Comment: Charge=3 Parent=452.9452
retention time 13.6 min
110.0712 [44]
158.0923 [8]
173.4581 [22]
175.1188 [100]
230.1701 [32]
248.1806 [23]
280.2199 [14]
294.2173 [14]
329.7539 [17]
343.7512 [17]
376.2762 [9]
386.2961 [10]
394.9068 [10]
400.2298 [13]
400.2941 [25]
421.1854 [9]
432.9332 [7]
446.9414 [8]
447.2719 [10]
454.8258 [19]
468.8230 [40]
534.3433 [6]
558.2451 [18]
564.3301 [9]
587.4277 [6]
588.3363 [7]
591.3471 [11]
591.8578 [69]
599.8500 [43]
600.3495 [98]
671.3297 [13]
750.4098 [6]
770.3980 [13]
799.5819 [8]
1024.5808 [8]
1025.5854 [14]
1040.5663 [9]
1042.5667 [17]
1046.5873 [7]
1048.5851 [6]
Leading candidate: [+229.1629]-K[+229.1629]VLHMDR (confidence 0.99)
PTMs: a TMT 6/10/11-plex tag on the N-terminus and a TMT 6/10/11-plex tag on K1 | Calculated mass: 1355.8113 Da | Share of listed intensity explained: 54% | Neutral mass: 1355.814 Da
Peaks accounted for:
- y1, 175.1188
- b6++, 591.8578
- imm H, 110.0712
- b4++, 468.8230
- whole tag, 230.1701
- b3++, 400.2941
- y4, 558.2451
- b2++, 343.7512
- b1++, 294.2173
- y6, 770.3980
- y5, 671.3297
- precursor-NH3+++, 447.2719
- y3, 421.1854
- precursor-H2O+++, 446.9414
- b3, 799.5819
- y1-NH3, 158.0923
- b5++, 534.3433
- b1, 587.4277

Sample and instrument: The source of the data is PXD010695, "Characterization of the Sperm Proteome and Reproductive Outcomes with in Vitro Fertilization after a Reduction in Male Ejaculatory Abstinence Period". Source organism: Homo sapiens. Sample details: material: sperm from semen; clinical group: normal. Digestion: trypsin. MS/MS on Orbitrap Fusion, fragmentation by HCD.